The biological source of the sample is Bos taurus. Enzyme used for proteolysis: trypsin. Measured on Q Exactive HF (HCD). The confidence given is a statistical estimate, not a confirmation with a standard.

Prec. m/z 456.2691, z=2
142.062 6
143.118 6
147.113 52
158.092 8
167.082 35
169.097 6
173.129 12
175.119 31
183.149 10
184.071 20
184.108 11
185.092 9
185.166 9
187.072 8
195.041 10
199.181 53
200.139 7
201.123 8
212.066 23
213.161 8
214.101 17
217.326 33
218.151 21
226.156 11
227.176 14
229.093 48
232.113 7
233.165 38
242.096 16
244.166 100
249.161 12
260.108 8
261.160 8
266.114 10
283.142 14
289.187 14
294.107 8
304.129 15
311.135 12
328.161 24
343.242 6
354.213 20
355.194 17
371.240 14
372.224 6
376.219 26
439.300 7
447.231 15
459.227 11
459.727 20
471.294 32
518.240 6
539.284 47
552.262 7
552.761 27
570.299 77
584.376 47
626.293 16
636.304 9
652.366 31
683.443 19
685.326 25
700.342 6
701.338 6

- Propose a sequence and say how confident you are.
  {"NNVLVQPK": 0.99}

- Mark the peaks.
  147.113  y1
212.066  b2-NH3
226.156  y2-H2O
229.093  b2
244.166  y2
311.135  b3-NH3
328.161  b3
354.213  y3-H2O
355.194  y3-NH3
372.224  y3
471.294  y4
584.376  y5
683.443  y6
Probable second peptide in the scan: QMIYSAAK/2 at m/z 456.24, with y2 218.151, b2 260.108, y3 289.187, y4 376.219, y5 539.284, y6 652.366